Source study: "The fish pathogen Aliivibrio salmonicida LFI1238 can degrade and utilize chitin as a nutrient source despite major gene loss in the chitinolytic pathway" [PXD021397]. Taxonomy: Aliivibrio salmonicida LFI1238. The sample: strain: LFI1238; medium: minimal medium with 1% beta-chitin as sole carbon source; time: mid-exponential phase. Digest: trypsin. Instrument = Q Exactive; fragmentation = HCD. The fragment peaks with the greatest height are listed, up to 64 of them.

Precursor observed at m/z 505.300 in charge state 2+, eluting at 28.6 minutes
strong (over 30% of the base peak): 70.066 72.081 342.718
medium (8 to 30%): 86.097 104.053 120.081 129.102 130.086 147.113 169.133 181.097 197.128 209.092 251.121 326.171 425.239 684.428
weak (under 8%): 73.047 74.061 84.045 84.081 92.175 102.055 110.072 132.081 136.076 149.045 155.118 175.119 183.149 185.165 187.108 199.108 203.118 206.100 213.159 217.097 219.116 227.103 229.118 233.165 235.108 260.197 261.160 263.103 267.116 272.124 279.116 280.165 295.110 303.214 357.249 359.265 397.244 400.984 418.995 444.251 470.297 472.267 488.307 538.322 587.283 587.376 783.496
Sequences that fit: {"EPVPVEVLK": "confident, 99%"}
Elemental formula: C47H80N10O14 | Taxon: Aliivibrio salmonicida | Neutral mass: 1008.585 Da | Stretches of unproven order: E1-P2
Peaks accounted for:
imm P	70.07
imm V	72.08
imm E-H2O	84.05
imm K-NH3	84.08
imm L/I	86.10
a1+	102.06
y1-H2O+	129.10
y1-NH3+	130.09
y1+	147.11
PV-CO internal	169.13
VL-CO internal	185.17
PV internal	197.13
a2+	199.11
b2-H2O+	209.09
VL internal	213.16
b2+	227.10
VE internal	229.12
y2+	260.20
b3+	326.17
y6++	342.72
y3+	359.27
VPVE internal	425.24
y4-H2O+	470.30
y4+	488.31
PVEVL internal	538.32
y5+	587.38
y6+	684.43
y7+	783.50